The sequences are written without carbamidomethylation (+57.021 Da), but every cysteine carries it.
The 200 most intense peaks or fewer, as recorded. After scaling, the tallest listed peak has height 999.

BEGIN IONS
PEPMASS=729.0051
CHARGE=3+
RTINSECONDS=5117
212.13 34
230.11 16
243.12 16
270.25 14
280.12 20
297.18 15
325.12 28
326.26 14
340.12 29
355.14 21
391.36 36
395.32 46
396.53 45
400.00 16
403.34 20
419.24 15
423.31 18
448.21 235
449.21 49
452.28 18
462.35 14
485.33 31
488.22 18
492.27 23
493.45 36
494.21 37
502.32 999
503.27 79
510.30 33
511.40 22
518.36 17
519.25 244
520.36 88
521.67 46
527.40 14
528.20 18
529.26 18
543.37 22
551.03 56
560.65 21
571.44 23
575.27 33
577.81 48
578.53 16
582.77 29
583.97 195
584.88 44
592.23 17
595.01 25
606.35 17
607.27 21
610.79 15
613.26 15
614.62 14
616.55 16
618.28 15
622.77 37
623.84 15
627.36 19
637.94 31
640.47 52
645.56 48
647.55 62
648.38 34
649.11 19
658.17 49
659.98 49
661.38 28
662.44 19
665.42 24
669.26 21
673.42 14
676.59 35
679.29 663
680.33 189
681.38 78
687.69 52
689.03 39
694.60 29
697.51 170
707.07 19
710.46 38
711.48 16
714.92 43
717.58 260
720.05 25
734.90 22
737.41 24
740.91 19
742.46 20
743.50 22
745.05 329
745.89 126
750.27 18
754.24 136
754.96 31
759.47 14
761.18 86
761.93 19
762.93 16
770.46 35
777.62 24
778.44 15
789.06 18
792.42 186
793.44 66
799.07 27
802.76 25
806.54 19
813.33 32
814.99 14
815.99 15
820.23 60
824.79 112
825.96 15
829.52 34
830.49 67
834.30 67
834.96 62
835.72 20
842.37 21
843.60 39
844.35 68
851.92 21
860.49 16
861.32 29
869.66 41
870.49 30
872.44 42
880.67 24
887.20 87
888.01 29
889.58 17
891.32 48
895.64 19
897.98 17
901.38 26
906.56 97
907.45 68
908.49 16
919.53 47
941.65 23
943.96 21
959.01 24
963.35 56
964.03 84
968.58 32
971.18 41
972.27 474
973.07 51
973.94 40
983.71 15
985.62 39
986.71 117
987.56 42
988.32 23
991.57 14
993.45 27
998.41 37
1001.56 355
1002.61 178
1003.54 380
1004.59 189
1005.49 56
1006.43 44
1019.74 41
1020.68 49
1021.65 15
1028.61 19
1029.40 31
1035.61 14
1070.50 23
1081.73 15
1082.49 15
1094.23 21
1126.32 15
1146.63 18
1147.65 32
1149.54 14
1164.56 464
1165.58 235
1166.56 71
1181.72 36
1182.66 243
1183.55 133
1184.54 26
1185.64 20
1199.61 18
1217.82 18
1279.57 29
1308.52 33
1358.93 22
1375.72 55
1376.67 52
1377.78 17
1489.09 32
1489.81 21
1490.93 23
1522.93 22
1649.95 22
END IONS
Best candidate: ELGLDHPGAEYPNICAGTDR
P(correct): 99%
Molecular formula: C92H141N27O33S; Precursor mass error: +1.3 ppm
Peak labels: 391.36 -> y3; 448.21 -> y4; 449.21 -> y4 isotope; 502.32 -> y9(2+) or y5-NH3; 519.25 -> y5; 520.36 -> y5 isotope; 583.97 -> y10(2+); 665.42 -> b6; 679.29 -> y6; 680.33 -> y6 isotope; 697.51 -> b13(2+); 745.05 -> b14-H2O(2+); 754.24 -> b14(2+); 761.18 -> y14(2+); 792.42 -> y7; 793.44 -> y7 isotope; 824.79 -> b15-H2O(2+); 887.20 -> y16(2+); 906.56 -> y8; 907.45 -> y8 isotope; 972.27 -> y18(2+); 1001.56 -> b10-H2O; 1002.61 -> b10-H2O isotope; 1003.54 -> y9; 1004.59 -> y9 isotope; 1164.56 -> b11-H2O; 1165.58 -> b11-H2O isotope; 1182.66 -> b11; 1183.55 -> b11 isotope; 1279.57 -> b12

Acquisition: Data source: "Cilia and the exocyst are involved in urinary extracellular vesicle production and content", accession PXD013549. In terms of species, the sample is from Canis lupus familiaris. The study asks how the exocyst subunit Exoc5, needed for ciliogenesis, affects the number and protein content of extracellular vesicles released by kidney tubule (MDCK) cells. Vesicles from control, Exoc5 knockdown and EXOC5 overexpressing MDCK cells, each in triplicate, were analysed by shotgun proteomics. Conditions of this sample: strain: MDCK; material: extracellular vesicles from conditioned medium; medium: MEM with 5% exosome-depleted FBS; extract: ultracentrifugation pellet, tryptic digest. The protease here was trypsin. Spectra were acquired on LTQ Orbitrap Elite. Fragments were measured at unit resolution, so match them within 0.5 m/z.